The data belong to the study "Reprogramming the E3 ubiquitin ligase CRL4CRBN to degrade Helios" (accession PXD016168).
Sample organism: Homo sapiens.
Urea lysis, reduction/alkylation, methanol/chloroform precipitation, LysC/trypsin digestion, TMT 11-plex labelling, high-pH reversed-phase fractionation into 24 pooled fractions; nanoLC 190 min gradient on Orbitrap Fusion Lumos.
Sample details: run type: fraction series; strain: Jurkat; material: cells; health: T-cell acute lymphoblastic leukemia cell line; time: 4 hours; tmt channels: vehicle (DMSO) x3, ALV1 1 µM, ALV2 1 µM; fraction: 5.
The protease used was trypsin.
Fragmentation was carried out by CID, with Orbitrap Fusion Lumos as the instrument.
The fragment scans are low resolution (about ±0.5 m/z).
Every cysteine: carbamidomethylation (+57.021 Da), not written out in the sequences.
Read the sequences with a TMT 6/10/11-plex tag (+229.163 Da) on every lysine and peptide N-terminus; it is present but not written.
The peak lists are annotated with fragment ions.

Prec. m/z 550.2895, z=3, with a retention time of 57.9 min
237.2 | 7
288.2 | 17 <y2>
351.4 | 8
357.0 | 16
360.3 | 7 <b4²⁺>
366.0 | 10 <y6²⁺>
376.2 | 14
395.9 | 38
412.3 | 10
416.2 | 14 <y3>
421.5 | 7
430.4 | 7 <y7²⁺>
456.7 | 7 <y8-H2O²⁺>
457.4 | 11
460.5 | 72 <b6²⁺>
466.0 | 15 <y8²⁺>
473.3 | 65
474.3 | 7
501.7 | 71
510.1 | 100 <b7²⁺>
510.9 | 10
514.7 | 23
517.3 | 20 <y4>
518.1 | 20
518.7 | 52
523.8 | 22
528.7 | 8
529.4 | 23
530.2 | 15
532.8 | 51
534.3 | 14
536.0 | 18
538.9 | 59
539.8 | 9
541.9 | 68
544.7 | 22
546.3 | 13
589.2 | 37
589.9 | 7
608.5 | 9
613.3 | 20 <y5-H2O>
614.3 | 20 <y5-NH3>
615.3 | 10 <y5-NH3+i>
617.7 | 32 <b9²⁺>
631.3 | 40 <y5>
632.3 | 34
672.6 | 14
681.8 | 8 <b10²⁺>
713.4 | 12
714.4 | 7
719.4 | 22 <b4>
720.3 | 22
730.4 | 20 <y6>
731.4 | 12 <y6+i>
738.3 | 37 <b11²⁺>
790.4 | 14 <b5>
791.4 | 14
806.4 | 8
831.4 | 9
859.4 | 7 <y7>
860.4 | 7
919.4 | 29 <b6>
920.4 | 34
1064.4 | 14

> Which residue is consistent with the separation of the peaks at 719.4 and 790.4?
A residue mass of 71.0, that of alanine (A), matches the observed gap of 71.0.

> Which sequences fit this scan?
#1 CESLAEVNTQLR (confidence 0.99)

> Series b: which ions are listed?
b4, b5, b6, b7, b9, b10 and b11.

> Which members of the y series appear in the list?
y2, y3, y4, y5, y6, y7 and y8.

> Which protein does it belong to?
Centrosome-associated protein CEP250 (CEP250, Q9BV73), residues 110 to 121.